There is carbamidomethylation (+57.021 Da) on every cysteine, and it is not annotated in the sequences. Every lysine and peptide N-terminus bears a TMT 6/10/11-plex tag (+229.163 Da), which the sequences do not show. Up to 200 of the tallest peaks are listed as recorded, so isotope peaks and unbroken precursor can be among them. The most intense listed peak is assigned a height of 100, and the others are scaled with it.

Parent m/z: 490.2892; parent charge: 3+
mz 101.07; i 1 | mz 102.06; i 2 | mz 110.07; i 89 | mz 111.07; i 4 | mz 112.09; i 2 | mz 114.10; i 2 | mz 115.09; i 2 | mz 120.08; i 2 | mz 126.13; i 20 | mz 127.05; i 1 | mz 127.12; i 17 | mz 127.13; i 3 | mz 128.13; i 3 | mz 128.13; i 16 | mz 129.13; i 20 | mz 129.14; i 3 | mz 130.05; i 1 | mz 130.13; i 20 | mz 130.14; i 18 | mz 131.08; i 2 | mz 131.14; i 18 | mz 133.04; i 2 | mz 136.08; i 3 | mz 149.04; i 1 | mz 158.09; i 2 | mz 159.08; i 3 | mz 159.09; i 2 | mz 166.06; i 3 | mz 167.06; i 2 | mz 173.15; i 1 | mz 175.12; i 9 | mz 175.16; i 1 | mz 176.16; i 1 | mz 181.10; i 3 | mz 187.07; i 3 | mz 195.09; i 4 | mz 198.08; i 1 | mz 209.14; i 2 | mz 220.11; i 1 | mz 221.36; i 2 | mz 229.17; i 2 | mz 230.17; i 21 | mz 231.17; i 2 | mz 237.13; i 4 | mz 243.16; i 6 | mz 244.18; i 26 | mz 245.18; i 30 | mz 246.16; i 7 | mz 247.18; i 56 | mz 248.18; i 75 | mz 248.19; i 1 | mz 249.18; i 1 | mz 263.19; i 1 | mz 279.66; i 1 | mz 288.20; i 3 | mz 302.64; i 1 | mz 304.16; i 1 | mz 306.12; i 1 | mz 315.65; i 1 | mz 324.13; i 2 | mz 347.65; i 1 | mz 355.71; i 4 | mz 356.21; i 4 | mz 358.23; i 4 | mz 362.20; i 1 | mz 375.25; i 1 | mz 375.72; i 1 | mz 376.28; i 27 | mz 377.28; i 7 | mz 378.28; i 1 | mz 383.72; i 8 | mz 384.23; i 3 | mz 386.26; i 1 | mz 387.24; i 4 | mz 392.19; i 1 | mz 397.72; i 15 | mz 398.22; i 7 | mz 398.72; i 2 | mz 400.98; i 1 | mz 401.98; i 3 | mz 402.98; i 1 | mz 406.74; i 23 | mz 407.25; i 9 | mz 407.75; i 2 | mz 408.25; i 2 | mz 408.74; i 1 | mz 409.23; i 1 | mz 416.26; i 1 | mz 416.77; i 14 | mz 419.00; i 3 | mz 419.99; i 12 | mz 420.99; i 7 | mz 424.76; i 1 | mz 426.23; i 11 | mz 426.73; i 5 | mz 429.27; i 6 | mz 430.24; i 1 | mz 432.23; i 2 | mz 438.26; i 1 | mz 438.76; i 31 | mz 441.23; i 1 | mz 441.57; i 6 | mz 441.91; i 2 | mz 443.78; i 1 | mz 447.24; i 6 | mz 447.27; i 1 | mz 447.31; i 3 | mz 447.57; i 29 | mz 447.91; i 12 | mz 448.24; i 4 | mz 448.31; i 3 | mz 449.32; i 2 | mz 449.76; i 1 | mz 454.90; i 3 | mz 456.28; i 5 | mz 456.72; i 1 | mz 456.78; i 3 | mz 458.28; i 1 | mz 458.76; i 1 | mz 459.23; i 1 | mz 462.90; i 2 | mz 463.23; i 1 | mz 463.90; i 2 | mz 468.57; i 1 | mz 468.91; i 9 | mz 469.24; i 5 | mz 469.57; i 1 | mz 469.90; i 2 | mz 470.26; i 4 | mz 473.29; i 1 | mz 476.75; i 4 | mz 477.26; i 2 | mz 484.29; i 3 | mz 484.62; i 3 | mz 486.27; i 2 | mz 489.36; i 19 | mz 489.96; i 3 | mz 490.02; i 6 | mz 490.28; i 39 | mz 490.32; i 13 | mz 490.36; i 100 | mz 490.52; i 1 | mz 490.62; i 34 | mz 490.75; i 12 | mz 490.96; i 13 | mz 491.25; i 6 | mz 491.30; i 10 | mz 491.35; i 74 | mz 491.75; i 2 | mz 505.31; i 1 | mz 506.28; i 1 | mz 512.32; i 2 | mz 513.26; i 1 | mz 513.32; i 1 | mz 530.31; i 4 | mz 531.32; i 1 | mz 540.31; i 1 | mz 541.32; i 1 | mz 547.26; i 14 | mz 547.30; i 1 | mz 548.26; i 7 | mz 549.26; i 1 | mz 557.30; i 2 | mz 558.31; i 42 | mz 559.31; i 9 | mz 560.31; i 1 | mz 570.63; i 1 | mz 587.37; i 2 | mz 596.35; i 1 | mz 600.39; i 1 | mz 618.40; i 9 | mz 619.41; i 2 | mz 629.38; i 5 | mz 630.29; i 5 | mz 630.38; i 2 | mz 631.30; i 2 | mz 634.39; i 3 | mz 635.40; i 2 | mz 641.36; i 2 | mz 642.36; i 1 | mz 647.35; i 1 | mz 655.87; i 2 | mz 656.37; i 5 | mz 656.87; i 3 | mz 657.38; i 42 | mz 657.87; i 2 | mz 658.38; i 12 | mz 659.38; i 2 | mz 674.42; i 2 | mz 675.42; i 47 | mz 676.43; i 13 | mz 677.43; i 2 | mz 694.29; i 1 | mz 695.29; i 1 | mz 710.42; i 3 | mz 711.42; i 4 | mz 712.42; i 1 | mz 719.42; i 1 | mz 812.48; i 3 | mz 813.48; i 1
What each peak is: 376.28 [y1]; 245.18 [y2++]; 618.40 [y3]; 675.42 [y4]; 812.48 [y5]; 406.74 [y5++]; 456.28 [y6++]; 358.23 [b1]; 429.27 [b2]; 558.31 [b3]; 657.38 [b4]; 397.72 [b5++]; 426.23 [b6++]; 547.30 [b8++]; 600.39 [y3-H2O]; 447.27 [y6-H2O++]; 530.31 [a3]; 629.38 [a4]; 484.29 [p-H2O+++]; 159.08 [GE-CO internal]; 187.07 [GE internal]; 195.09 [HG internal]; 209.14 [VH-CO internal]; 237.13 [VH internal]; 306.12 [HGE-H2O internal]; 324.13 [HGE internal]; 101.07 [imm Q]; 102.06 [imm E]; 110.07 [imm H]; 230.17 [tag ion]; 126.13 [reporter]; 127.12 [reporter]; 127.13 [reporter]; 128.13 [reporter]; 128.13 [reporter]; 129.13 [reporter]; 129.14 [reporter]; 130.13 [reporter]; 130.14 [reporter]; 131.14 [reporter]; 111.07 [imm H M+1]; 231.17 [tag ion M+1]; 377.28 [y1 M+1]; 378.28 [y1 M+2]; 398.22 [b5++ M+1]; 398.72 [b5++ M+2]; 407.25 [y5++ M+1]; 407.75 [y5++ M+2]; 408.25 [y5++ M+3]; 426.73 [b6++ M+1]; 456.78 [y6++ M+1]; 484.62 [p-H2O+++ M+1]; 559.31 [b3 M+1]; 619.41 [y3 M+1]; 630.38 [a4 M+1]; 658.38 [b4 M+1]; 659.38 [b4 M+2]; 676.43 [y4 M+1]; 677.43 [y4 M+2]
Top hit: QAEVHGELK
ID confidence: 0.99
Calculated monoisotopic mass: 1467.8451 Da
Error: +0.4 ppm
Intensity explained: 42%
From protein: PilT/PilU family type 4a pilus ATPase (DQK91_14980, A0A6P1ZDQ2)
Organism: Oceanidesulfovibrio marinus
Measured neutral mass: 1467.846 Da

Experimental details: The sample was obtained from Oceanidesulfovibrio marinus. Sample conditions: run type: fraction series; strain: CS1; material: cells. Cleaved with trypsin. Run on Q Exactive Plus, fragmented with HCD.